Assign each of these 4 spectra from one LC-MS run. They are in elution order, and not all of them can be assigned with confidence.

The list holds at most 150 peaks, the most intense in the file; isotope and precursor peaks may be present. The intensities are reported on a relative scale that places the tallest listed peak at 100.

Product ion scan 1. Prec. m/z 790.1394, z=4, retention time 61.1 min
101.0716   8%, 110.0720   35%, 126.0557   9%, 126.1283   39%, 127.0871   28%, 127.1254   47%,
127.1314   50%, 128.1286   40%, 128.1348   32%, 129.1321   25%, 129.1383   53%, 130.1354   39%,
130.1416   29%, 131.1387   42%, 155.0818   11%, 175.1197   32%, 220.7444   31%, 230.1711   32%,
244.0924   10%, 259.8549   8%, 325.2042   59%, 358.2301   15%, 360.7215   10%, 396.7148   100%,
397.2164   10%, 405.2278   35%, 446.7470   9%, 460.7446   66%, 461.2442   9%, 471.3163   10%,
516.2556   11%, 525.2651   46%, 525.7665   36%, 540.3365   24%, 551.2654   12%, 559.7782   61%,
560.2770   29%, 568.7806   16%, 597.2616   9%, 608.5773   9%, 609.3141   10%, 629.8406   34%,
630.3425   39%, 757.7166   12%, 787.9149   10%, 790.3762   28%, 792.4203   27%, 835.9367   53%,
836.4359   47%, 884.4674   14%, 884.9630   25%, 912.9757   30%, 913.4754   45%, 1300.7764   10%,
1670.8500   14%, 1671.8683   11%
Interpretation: (tmt)-QLS(ph)HDQESVGPPSLDGQHSSK(tmt)TER
Match probability: 99%
Runners-up: nothing close
Modified residues: a TMT 6/10/11-plex tag on the N-terminus, phosphorylation on S3 and a TMT 6/10/11-plex tag on K21; Chemical formula: C123[13C]8H212N37[15N]2O49P
Peak annotations:
175.1197  y1 +R
629.8406  y9++
835.9367  y13++
884.4674  y14++ +P
912.9757  y15++ +G
358.2301  b1 +(tmt)-Q
471.3163  b2 +L
540.3365  b3-H3PO4
792.4203  b5-H3PO4
396.7148  b5-H3PO4++
460.7446  b6-H3PO4++
525.2651  b7-H3PO4++
568.7806  b8-H3PO4++
127.0871  internal GP-CO
155.0818  internal GP
244.0924  internal DQ
101.0716  immonium Q
110.0720  immonium H
230.1711  intact tag
126.1283  tag reporter
127.1254  tag reporter
127.1314  tag reporter
128.1286  tag reporter
128.1348  tag reporter
129.1321  tag reporter
129.1383  tag reporter
130.1354  tag reporter
130.1416  tag reporter
131.1387  tag reporter
397.2164  b5-H3PO4++ iso1
461.2442  b6-H3PO4++ iso1
525.7665  b7-H3PO4++ iso1
630.3425  y9++ iso1
836.4359  y13++ iso1
884.9630  y14++ iso1
913.4754  y15++ iso1

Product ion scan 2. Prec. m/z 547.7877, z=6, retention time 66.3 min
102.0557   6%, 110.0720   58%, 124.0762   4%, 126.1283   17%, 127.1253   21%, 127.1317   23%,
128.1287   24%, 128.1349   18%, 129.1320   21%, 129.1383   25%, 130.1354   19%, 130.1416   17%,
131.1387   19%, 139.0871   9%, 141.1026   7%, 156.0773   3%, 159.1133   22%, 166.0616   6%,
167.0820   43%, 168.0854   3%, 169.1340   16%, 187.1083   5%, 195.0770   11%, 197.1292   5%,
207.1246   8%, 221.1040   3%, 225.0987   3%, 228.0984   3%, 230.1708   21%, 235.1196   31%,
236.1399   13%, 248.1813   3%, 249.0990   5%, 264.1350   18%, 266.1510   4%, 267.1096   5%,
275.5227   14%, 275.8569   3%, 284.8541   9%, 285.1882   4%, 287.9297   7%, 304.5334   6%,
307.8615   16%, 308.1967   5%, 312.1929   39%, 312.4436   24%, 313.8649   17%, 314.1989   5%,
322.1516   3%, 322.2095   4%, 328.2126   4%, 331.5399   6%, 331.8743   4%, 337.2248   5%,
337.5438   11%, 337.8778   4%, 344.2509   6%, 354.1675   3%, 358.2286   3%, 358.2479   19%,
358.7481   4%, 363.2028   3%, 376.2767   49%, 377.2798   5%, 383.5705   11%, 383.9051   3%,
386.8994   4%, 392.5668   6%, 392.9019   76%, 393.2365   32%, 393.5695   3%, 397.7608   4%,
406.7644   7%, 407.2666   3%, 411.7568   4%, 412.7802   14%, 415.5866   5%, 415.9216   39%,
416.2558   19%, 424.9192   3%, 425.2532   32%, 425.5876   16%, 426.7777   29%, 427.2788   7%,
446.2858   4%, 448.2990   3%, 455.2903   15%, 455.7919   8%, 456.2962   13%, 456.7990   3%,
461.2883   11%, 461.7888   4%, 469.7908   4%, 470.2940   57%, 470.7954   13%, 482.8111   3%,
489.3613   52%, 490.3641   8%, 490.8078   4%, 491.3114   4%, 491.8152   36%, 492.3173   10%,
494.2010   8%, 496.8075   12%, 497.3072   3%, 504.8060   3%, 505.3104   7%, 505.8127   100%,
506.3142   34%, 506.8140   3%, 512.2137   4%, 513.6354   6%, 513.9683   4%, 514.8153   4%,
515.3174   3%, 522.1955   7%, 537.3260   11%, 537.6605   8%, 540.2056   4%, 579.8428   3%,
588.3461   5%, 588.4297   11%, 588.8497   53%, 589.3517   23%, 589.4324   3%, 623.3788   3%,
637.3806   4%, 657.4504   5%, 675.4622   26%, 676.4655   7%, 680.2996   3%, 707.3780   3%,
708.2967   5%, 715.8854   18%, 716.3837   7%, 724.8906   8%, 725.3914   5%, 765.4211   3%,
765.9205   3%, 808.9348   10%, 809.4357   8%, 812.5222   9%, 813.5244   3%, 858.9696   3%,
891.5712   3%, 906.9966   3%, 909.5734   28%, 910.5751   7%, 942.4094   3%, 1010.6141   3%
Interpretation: (tmt)-QK(tmt)HSAPS(ph)PPVSVGS(ph)EEHPHSVLK(tmt)
Match probability: 75%
Runners-up: (tmt)-QK(tmt)HSAPS(ph)PPVS(ph)VGSEEHPHSVLK(tmt) (prob. 20%)
Peak annotations (best match):
376.2767  y1 +K(tmt)
489.3613  y2 +L
588.4297  y3 +V
675.4622  y4 +S
812.5222  y5 +H
406.7644  y5++
909.5734  y6 +P
455.2903  y6++
588.3461  y8++ +EH
392.5668  y8+++
358.2286  b1 +(tmt)-Q
358.2479  b2++ +K(tmt)
426.7777  b3++ +H
284.8541  b3+++
470.2940  b4++ +S
313.8649  b4+++
1010.6141  b5 +A
505.8127  b5++
337.5438  b5+++
657.4504  y4-H2O
397.7608  y5-H2O++
891.5712  y6-H2O
446.2858  y6-H2O++
514.8153  y7-H2O++
715.8854  y11-H3PO4++
765.4211  y12-H3PO4++
808.9348  y13-H3PO4++
906.9966  y15-H3PO4++
461.2883  b4-H2O++
496.8075  b5-H2O++
588.8497  b7-H3PO4++
637.3806  b8-H3PO4++
159.1133  internal VS-CO
169.1340  internal PV-CO
187.1083  internal VS
197.1292  internal PV
207.1246  internal HP-CO
225.0987  internal HS
235.1196  internal HP
249.0990  internal EH-H2O
267.1096  internal EH
322.1516  internal PHS
102.0557  immonium E
110.0720  immonium H
230.1708  intact tag
126.1283  tag reporter
127.1253  tag reporter
127.1317  tag reporter
128.1287  tag reporter
128.1349  tag reporter
129.1320  tag reporter
129.1383  tag reporter
130.1354  tag reporter
130.1416  tag reporter
131.1387  tag reporter
285.1882  b3+++ iso1
314.1989  b4+++ iso1
337.8778  b5+++ iso1
358.7481  b2++ iso1
377.2798  y1 iso1
407.2666  y5++ iso1
427.2788  b3++ iso1
455.7919  y6++ iso1
461.7888  b4-H2O++ iso1
470.7954  b4++ iso1
490.3641  y2 iso1
497.3072  b5-H2O++ iso1
506.3142  b5++ iso1
506.8140  b5++ iso2
515.3174  y7-H2O++ iso1
589.3517  b7-H3PO4++ iso1
589.4324  y3 iso1
676.4655  y4 iso1
716.3837  y11-H3PO4++ iso1
765.9205  y12-H3PO4++ iso1
809.4357  y13-H3PO4++ iso1
813.5244  y5 iso1
910.5751  y6 iso1

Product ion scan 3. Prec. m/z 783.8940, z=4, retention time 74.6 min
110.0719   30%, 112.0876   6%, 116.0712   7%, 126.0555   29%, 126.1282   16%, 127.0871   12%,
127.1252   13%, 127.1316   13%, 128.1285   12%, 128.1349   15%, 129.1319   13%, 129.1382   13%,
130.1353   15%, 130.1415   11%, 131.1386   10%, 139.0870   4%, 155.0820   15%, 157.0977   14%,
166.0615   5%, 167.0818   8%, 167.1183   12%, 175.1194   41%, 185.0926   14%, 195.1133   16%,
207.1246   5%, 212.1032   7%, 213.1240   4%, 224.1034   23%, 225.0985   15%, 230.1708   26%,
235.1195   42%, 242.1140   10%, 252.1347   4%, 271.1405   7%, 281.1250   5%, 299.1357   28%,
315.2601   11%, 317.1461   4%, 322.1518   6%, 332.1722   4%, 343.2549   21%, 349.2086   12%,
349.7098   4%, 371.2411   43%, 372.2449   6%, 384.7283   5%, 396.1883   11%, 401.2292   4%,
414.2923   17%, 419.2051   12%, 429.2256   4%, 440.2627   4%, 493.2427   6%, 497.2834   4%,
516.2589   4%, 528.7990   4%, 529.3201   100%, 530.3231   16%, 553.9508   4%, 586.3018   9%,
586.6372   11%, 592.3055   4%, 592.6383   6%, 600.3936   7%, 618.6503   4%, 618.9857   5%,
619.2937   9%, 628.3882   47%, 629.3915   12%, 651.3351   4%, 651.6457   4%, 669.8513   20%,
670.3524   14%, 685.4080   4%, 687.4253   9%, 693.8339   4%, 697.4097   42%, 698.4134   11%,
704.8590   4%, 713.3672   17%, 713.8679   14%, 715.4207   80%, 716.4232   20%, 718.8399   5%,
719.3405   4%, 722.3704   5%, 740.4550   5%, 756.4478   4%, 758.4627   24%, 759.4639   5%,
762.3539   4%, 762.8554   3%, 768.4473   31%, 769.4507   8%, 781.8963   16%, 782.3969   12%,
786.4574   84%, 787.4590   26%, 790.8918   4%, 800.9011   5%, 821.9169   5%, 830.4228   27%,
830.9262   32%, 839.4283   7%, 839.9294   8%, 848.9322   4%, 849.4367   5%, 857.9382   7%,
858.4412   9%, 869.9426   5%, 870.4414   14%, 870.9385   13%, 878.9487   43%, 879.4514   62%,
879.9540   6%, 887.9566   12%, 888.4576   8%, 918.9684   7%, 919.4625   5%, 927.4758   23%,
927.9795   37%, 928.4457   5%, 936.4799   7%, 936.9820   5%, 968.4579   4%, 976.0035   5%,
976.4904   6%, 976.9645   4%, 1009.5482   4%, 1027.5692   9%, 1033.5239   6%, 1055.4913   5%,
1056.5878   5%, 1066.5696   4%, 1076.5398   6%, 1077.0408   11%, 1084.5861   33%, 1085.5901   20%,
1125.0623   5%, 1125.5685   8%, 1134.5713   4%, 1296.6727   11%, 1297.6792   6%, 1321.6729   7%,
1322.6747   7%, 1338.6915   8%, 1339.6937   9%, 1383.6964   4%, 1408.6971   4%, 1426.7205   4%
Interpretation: (tmt)-LADVSAPSGGPPPPHSPYSGPPSRGS(ph)PVR
Match probability: 75%
Runners-up: (tmt)-LADVSAPSGGPPPPHSPYSGPPS(ph)RGSPVR (prob. 15%); (tmt)-LADVSAPSGGPPPPHSPYS(ph)GPPSRGSPVR (prob. 10%)
Peak annotations (best match):
175.1194  y1 +R
371.2411  y3 +PV
718.8399  y13++
762.3539  y14++ +S
343.2549  b1 +(tmt)-L
414.2923  b2 +A
529.3201  b3 +D
628.3882  b4 +V
715.4207  b5 +S
786.4574  b6 +A
1027.5692  b9 +PSG
1084.5861  b10 +G
440.2627  y4-H3PO4
497.2834  y5-H3PO4
1338.6915  y13-H3PO4
669.8513  y13-H3PO4++
713.3672  y14-H3PO4++
781.8963  y15-H3PO4++
830.4228  y16-H3PO4++
878.9487  y17-H3PO4++
927.4758  y18-H3PO4++
976.0035  y19-H3PO4++
1076.5398  y22-H3PO4++
1125.0623  y23-H3PO4++
697.4097  b5-H2O
768.4473  b6-H2O
1009.5482  b9-H2O
1066.5696  b10-H2O
315.2601  a1
600.3936  a4
687.4253  a5
758.4627  a6
1056.5878  a10
127.0871  internal GP-CO
155.0820  internal GP
157.0977  internal PS-CO
167.0818  internal PS-H2O
167.1183  internal PP-CO
185.0926  internal PS
195.1133  internal PP
207.1246  internal PH-CO
212.1032  internal GGP
224.1034  internal PSG-H2O
225.0985  internal HS
235.1195  internal PH
242.1140  internal PSG
252.1347  internal GPP
299.1357  internal PSGG
322.1518  internal PHS
332.1722  internal PPH
396.1883  internal PSGGP
419.2051  internal PPHS
429.2256  internal PPPH
493.2427  internal PSGGPP
516.2589  internal PPPHS
110.0719  immonium H
112.0876  immonium R-NH3
230.1708  intact tag
126.1282  tag reporter
127.1252  tag reporter
127.1316  tag reporter
128.1285  tag reporter
128.1349  tag reporter
129.1319  tag reporter
129.1382  tag reporter
130.1353  tag reporter
130.1415  tag reporter
131.1386  tag reporter
372.2449  y3 iso1
530.3231  b3 iso1
629.3915  b4 iso1
670.3524  y13-H3PO4++ iso1
698.4134  b5-H2O iso1
713.8679  y14-H3PO4++ iso1
716.4232  b5 iso1
719.3405  y13++ iso1
759.4639  a6 iso1
762.8554  y14++ iso1
769.4507  b6-H2O iso1
782.3969  y15-H3PO4++ iso1
787.4590  b6 iso1
830.9262  y16-H3PO4++ iso1
879.4514  y17-H3PO4++ iso1
879.9540  y17-H3PO4++ iso2
927.9795  y18-H3PO4++ iso1
1077.0408  y22-H3PO4++ iso1
1085.5901  b10 iso1
1125.5685  y23-H3PO4++ iso1
1339.6937  y13-H3PO4 iso1

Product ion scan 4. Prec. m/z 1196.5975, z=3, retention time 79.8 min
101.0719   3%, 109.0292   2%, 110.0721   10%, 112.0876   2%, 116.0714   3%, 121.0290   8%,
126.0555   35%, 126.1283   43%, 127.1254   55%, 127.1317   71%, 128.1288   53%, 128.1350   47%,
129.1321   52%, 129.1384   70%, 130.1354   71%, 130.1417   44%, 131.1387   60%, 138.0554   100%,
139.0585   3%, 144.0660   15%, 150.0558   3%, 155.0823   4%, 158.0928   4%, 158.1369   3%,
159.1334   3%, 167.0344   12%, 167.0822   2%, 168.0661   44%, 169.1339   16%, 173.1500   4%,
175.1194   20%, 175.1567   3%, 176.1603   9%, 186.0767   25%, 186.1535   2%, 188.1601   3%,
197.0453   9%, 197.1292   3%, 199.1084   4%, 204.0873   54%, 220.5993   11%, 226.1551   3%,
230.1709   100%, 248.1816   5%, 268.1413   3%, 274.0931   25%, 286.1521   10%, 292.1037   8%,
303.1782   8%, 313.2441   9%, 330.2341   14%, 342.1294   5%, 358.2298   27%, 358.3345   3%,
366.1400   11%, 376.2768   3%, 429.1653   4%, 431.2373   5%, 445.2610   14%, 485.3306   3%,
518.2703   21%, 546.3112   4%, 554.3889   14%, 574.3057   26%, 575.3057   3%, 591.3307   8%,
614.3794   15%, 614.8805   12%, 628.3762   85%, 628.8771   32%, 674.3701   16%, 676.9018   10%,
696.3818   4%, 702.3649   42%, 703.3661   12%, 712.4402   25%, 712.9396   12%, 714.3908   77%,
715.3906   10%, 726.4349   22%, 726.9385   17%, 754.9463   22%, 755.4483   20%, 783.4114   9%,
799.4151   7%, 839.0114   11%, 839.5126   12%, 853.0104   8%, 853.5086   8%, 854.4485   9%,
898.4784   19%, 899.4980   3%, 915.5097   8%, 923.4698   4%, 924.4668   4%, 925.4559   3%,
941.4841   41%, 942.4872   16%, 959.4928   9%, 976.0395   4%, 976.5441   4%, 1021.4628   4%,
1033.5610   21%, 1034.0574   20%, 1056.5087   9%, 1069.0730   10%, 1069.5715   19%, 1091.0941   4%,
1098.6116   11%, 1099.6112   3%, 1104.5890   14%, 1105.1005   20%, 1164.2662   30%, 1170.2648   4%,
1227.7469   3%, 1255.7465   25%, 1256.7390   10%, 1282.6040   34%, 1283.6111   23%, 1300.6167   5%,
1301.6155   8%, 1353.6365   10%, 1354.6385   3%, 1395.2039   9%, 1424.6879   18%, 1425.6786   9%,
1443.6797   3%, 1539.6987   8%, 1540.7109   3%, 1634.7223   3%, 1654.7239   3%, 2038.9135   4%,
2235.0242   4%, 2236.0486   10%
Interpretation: (tmt)-QSEQPVK(tmt)PVGPVMDDAAPEDSAS(ph)PVSQQR
Match probability: 99%
Runners-up: nothing close
Modified residues: a TMT 6/10/11-plex tag on the N-terminus, a TMT 6/10/11-plex tag on K7 and phosphorylation on S23; Chemical formula: C143[13C]8H246N39[15N]2O55PS
Peak annotations:
175.1194  y1 +R
303.1782  y2 +Q
431.2373  y3 +Q
518.2703  y4 +S
714.3908  y6 +PV
358.2298  b1 +(tmt)-Q
445.2610  b2 +S
574.3057  b3 +E
702.3649  b4 +Q
799.4151  b5 +P
898.4784  b6 +V
1255.7465  b7 +K(tmt)
628.3762  b7++
676.9018  b8++ +P
726.4349  b9++ +V
754.9463  b10++ +G
853.0104  b12++ +PV
976.0395  b14++ +MD
1033.5610  b15++ +D
1069.0730  b16++ +A
1104.5890  b17++ +A
158.0928  y1-NH3
286.1521  y2-NH3
696.3818  y6-H2O
783.4114  y7-H3PO4
854.4485  y8-H3PO4
941.4841  y9-H3PO4
1056.5087  y10-H3PO4
1282.6040  y12-H3PO4
1353.6365  y13-H3PO4
1424.6879  y14-H3PO4
1539.6987  y15-H3PO4
1654.7239  y16-H3PO4
2038.9135  y20-H3PO4
2235.0242  y22-H3PO4
330.2341  a1
546.3112  a3
674.3701  a4
1227.7469  a7
155.0823  internal GP
169.1339  internal PV-CO
197.1292  internal PV
342.1294  internal PED
429.1653  internal PEDS
554.3889  internal PVK(tmt)
101.0719  immonium Q
112.0876  immonium R-NH3
230.1709  intact tag
126.1283  tag reporter
127.1254  tag reporter
127.1317  tag reporter
128.1288  tag reporter
128.1350  tag reporter
129.1321  tag reporter
129.1384  tag reporter
130.1354  tag reporter
130.1417  tag reporter
131.1387  tag reporter
575.3057  b3 iso1
628.8771  b7++ iso1
703.3661  b4 iso1
715.3906  y6 iso1
726.9385  b9++ iso1
755.4483  b10++ iso1
853.5086  b12++ iso1
942.4872  y9-H3PO4 iso1
976.5441  b14++ iso1
1034.0574  b15++ iso1
1069.5715  b16++ iso1
1105.1005  b17++ iso1
1256.7390  b7 iso1
1283.6111  y12-H3PO4 iso1
1354.6385  y13-H3PO4 iso1
1540.7109  y15-H3PO4 iso1

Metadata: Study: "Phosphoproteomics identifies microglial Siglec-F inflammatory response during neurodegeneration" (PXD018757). The material is from Mus musculus. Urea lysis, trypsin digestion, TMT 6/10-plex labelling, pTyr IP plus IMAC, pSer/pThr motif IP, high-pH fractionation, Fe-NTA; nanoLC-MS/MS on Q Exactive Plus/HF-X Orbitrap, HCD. The sample: method: TMT labelled, phosphopeptide enrichment, LC-MS/MS. Proteins were digested with trypsin. The spectra were recorded with HCD fragmentation.